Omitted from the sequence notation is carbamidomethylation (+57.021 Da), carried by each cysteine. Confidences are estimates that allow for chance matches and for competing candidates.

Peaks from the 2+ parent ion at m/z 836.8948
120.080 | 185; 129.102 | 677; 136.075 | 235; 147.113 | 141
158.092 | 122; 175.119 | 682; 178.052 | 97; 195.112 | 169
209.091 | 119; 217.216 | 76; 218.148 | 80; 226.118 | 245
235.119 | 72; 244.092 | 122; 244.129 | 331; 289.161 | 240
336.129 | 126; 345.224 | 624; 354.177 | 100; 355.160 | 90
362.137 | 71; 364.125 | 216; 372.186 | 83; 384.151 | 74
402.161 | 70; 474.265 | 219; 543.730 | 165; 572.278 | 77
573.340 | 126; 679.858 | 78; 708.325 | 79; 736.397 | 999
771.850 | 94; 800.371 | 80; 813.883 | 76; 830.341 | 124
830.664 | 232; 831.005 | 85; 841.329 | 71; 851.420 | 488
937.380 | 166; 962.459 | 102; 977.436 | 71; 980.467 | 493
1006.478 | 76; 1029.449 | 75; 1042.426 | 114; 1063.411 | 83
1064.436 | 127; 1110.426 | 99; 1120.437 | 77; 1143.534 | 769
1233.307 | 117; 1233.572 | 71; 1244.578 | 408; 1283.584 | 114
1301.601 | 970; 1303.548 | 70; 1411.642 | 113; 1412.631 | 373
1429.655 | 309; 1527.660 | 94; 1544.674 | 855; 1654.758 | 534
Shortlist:
1. KDQGTYEDYVEGLR, 0.99
Formula: C72H109N19O27
Bonds covered: 12 of 13
Measured neutral mass: 1671.775 Da
Cleavage: one end was not made by the enzyme
Order not shown by the fragments: G12-L13
Ion assignments: immonium Y at 136.08, y1-NH3 at 158.09, y1 at 175.12, b2-H2O at 226.12, int(DQ) at 244.09, b2 at 244.13, y3 at 345.22, b3-H2O at 354.18, b3-NH3 at 355.16, b3 at 372.19, int(DQGT) at 402.16, y4 at 474.27, y5 at 573.34, y6 at 736.40, y7 at 851.42, b8 at 937.38, y8-H2O at 962.46, y8 at 980.47, y9 at 1143.53, y10 at 1244.58, y11-H2O at 1283.58, y11 at 1301.60, y12-H2O at 1411.64, y12-NH3 at 1412.63, y12 at 1429.66, y13-NH3 at 1527.66, y13 at 1544.67

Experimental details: The sample under study is from Rattus norvegicus. The proteins were cleaved with trypsin. Recorded on Q Exactive. Fragments with a clear isotope pattern were recalculated as singly charged ions.